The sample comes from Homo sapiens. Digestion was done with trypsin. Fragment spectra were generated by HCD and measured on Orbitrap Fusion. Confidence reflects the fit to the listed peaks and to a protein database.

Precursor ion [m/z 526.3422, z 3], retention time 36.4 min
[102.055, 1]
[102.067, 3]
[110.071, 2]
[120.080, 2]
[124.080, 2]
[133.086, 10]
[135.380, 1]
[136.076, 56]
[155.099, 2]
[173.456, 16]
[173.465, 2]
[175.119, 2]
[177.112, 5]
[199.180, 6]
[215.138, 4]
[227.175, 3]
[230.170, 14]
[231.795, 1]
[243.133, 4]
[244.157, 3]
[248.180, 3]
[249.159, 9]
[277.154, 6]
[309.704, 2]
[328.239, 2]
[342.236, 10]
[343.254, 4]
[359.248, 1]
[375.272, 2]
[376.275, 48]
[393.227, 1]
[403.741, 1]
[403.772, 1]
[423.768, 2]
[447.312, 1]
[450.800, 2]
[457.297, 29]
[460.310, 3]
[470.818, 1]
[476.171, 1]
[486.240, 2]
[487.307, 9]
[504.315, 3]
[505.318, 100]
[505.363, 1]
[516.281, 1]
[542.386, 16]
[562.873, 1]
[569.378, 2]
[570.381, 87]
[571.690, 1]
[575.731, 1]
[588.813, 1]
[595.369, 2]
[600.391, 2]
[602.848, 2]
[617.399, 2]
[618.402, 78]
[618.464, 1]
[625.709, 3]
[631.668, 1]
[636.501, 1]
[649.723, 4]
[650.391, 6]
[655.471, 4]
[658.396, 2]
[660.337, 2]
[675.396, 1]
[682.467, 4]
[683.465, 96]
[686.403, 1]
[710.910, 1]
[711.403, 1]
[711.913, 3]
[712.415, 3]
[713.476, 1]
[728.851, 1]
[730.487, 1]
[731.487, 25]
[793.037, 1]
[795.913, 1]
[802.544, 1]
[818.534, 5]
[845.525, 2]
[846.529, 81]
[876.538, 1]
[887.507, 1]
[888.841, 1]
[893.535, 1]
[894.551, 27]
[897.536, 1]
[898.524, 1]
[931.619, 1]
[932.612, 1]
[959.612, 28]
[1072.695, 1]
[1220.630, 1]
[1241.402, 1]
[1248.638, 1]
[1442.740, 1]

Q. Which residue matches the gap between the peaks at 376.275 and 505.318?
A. The spacing comes out at 129.043. That corresponds to glutamate (E), residue mass 129.043.

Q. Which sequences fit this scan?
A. (tmt)-LNIIYLLEK(tmt)
Estimated probability: 0.99

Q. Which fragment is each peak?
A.
  505.318 y(2)
  683.465 b(4)
  570.381 b(3)
  846.529 b(5)
  618.402 y(3)
  136.076 imm(Y)
  376.275 y(1)
  457.297 b(2)
  959.612 b(6)
  894.551 y(5)
  731.487 y(4)
  542.386 a(3)
  230.170 cleaved tag
  487.307 y(2)-H2O
  249.159 internal IY-CO
  199.180 internal II-CO
  277.154 internal IY
  818.534 a(5)
  243.133 internal LE
  655.471 a(4)
  215.138 internal LE-CO
  343.254 b(1)
  244.157 y(2)-H2O^2
  504.315 y(6)^2
  227.175 internal II
  600.391 y(3)-H2O
  309.704 y(3)^2
  102.055 imm(E)
  359.248 y(1)-NH3
  931.619 a(6)
  713.476 y(4)-H2O
  876.538 y(5)-H2O
  1072.695 b(7)

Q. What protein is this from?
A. Cilia- and flagella-associated protein 61 (CFAP61, Q8NHU2), residues 42 to 50.

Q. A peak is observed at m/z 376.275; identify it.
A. m/z 376.275: y(1), the last residue (K), charge 1+.